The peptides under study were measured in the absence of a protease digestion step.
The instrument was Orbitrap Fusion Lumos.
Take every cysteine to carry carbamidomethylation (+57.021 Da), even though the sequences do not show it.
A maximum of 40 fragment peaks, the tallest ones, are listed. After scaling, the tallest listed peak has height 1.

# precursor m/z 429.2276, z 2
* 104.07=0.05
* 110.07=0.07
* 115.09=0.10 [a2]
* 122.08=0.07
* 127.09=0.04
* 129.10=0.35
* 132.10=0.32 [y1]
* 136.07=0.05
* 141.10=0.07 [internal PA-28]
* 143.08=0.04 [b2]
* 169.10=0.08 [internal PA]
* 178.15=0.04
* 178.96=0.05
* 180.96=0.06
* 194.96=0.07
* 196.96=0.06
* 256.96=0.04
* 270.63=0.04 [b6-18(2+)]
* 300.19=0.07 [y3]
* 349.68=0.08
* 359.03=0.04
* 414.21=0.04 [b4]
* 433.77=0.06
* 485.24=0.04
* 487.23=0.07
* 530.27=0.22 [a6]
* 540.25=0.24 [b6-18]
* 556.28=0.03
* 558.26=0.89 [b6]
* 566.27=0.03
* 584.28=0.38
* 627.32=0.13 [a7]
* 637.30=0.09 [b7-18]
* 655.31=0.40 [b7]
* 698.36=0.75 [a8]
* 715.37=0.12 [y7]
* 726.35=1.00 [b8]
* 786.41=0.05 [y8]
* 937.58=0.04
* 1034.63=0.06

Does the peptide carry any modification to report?
Negative.

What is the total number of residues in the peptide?
Its length is 9 residues.

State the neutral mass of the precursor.
Evaluating 2 × (m/z − 1.00728) gives 856.441 Da.

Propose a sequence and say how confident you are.
AADRGSPAL
Certainty: very strong
Runners-up: -

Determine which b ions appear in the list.
b2, b4, b6, b7 and b8.